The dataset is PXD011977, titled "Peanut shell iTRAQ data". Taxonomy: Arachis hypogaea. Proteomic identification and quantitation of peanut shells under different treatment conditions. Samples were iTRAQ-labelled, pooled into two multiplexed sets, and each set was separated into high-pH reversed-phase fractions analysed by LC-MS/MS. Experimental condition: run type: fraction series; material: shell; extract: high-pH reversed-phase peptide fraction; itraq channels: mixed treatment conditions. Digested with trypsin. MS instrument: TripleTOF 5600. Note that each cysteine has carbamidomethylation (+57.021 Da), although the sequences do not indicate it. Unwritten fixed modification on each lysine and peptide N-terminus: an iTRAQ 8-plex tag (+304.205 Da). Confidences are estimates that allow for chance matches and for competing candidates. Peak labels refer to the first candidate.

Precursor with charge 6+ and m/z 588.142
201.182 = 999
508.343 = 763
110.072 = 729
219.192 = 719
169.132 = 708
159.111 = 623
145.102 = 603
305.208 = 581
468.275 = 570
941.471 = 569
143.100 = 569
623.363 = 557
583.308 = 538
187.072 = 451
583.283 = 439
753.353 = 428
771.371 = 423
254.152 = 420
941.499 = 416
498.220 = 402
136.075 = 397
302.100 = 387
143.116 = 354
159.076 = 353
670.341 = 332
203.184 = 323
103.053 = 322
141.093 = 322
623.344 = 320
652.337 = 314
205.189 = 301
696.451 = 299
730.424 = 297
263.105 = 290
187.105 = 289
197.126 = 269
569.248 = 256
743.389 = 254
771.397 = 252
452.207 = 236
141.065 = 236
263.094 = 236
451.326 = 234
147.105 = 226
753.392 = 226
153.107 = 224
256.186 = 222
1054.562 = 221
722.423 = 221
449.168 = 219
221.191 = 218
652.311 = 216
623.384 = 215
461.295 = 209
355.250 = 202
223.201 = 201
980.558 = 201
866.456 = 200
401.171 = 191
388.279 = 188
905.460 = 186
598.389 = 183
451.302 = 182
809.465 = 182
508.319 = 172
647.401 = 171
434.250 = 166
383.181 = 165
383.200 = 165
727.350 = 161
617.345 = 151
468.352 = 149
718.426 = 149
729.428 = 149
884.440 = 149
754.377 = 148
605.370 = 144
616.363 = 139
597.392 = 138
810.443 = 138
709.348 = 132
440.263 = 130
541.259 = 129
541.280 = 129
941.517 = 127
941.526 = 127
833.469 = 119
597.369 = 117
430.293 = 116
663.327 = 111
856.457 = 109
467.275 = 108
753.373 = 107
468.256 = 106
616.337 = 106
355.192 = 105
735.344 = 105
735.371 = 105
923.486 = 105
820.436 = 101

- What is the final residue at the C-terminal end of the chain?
  It is lysine (K).

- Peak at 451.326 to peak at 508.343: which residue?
  A gap of 57.017 fits glycine (G), residue mass 57.021.

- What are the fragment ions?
  451.326 = y1 | 508.343 = y2 | 623.363 = y3 | 722.423 = y4 | 809.465 = y5 | 468.275 = b1 | 583.308 = b2 | 670.341 = b3 | 771.371 = b4 | 884.440 = b5 | 941.499 = b6 | 1054.562 = b7 | 605.370 = y3-H2O | 652.337 = b3-H2O | 753.373 = b4-H2O | 866.456 = b5-H2O | 923.486 = b6-H2O | 743.389 = a4 | 254.152 = internal PVG | 302.100 = internal DAD | 401.171 = internal DADV | 449.168 = internal FDAD | 498.220 = internal PVGED | 569.248 = internal PVGEDA | 647.401 = internal DVK | 136.075 = Y immonium | 305.208 = cleaved tag

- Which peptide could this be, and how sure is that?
  YDSTLGIFDADVKPVGEDAISVDGK
Posterior probability: 99%

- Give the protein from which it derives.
  Glyceraldehyde-3-phosphate dehydrogenase (F8UX79), residues 117 to 141; the same sequence is also encoded elsewhere (other genes: 1).

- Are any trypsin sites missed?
  Zero missed sites.

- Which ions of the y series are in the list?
  y1, y2, y3, y4 and y5.

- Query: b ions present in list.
  b1, b2, b3, b4, b5, b6 and b7.